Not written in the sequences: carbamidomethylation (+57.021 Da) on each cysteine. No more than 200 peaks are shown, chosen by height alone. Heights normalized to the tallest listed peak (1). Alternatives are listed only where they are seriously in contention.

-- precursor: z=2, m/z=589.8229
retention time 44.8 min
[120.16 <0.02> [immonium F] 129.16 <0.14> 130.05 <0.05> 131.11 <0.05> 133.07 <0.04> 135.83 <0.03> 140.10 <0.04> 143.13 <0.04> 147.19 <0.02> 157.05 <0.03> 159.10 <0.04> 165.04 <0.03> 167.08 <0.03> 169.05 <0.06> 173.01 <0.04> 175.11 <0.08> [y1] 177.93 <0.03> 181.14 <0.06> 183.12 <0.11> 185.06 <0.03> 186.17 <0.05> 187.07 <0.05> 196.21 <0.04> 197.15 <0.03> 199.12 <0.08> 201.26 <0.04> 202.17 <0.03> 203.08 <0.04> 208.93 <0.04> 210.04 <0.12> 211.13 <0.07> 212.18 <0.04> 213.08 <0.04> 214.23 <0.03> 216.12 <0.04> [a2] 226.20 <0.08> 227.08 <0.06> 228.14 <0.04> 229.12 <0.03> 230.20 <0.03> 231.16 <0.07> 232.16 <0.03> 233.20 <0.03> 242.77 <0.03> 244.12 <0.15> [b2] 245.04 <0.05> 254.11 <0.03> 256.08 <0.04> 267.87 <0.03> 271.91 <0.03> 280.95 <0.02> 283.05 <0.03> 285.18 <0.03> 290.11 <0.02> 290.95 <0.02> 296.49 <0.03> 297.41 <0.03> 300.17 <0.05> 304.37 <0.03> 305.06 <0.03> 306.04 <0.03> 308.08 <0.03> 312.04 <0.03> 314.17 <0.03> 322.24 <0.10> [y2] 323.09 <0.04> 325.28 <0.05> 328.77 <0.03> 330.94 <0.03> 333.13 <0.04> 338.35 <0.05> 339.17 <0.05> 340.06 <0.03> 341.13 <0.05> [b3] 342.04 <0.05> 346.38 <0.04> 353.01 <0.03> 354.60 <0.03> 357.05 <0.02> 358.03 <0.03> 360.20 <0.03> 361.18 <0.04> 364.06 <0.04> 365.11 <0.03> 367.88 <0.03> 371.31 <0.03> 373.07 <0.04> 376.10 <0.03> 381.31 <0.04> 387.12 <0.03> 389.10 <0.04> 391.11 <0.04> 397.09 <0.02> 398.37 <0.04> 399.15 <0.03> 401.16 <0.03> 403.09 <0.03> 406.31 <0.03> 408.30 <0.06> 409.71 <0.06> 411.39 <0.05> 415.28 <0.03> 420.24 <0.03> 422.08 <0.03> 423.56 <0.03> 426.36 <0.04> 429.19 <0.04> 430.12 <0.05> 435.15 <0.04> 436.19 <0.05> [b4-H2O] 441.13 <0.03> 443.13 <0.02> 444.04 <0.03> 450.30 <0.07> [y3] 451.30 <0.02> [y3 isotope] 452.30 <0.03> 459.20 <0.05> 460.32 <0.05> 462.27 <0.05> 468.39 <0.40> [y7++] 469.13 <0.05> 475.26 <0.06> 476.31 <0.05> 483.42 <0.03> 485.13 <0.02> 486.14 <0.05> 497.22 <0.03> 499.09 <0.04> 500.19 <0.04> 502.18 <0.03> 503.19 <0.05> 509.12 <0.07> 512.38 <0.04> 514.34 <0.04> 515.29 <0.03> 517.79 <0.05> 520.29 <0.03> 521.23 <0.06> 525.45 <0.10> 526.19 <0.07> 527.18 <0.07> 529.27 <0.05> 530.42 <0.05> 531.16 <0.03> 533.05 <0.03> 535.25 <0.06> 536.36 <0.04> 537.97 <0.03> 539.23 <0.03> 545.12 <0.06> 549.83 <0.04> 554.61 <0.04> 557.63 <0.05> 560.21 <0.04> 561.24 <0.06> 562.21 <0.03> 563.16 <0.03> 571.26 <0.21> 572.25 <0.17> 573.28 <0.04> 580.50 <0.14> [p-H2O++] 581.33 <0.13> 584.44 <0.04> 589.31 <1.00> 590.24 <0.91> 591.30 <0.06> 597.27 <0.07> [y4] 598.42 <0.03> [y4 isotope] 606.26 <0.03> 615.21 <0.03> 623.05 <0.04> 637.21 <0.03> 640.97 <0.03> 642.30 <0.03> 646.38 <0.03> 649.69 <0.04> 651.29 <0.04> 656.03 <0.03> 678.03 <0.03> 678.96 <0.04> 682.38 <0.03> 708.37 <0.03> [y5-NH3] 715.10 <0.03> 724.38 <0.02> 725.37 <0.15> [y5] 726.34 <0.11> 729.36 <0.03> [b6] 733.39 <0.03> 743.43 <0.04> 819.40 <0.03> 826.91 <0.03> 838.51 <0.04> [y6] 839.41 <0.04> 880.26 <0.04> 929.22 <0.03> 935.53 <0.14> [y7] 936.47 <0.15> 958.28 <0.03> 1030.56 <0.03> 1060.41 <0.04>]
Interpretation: ENPLQFKFR
P(correct): 99%
Alternative assignments: none found
Mods: none | Calculated mass: 1177.6244 Da | Precursor mass error: +5.8 ppm | Explained intensity: 14% | Bonds covered: 7 of 8 | Order taken from the database: E1-N2

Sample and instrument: Sample organism: Sus scrofa domesticus. The proteins were cleaved with trypsin. The fragments were produced by HCD. MS2 resolution: low (0.5 m/z tolerance).